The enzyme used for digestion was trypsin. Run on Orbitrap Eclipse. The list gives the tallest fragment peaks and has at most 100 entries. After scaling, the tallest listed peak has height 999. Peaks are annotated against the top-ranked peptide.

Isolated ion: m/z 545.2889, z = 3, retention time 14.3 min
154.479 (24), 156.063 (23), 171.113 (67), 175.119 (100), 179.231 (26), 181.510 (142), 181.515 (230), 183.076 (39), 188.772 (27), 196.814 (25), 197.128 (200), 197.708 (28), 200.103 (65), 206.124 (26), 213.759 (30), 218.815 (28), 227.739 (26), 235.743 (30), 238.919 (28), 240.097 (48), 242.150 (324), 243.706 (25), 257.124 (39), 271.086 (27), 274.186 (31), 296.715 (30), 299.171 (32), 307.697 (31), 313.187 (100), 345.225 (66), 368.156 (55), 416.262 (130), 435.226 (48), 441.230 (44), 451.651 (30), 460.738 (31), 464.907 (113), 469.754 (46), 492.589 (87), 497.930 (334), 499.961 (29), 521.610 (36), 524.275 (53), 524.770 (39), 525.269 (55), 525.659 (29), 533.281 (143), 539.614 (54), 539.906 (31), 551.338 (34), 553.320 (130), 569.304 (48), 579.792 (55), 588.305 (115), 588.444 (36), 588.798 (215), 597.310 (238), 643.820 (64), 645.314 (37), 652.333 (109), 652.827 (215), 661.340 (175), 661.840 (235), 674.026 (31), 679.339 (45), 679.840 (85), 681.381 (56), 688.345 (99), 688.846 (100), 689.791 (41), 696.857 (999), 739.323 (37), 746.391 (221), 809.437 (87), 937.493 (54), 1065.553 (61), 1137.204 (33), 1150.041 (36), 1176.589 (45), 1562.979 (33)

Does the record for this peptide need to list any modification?
No, none to report.

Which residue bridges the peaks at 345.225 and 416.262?
With a residue mass of 71.037, alanine (A) matches the gap of 71.037.

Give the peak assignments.
- int(AV), 171.113
- y1, 175.119
- int(AQ), 200.103
- b3, 242.150
- int(QQ), 257.124
- y2, 274.186
- int(VAQ), 299.171
- b4, 313.187
- y3, 345.225
- y4, 416.262
- y8-NH3++, 460.738
- y12+++, 464.907
- y13+++, 497.930
- y14+++, 521.610
- y9-NH3++, 524.770
- y9++, 533.281
- parent-NH3+++, 539.614
- y5, 553.320
- b6, 569.304
- y10-NH3++, 588.798
- y10++, 597.310
- b12++, 645.314
- y11-NH3++, 652.827
- y11++, 661.340
- y11++ 13C, 661.840
- y6, 681.381
- y12-NH3++, 688.345
- y12-NH3++ 13C, 688.846
- y12++, 696.857
- y13++, 746.391
- y7, 809.437
- y8, 937.493
- y9, 1065.553
- y10-NH3, 1176.589

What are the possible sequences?
AAVAQQQQQQHAAVR
Estimated confidence: very strong
Alternative assignments: none in contention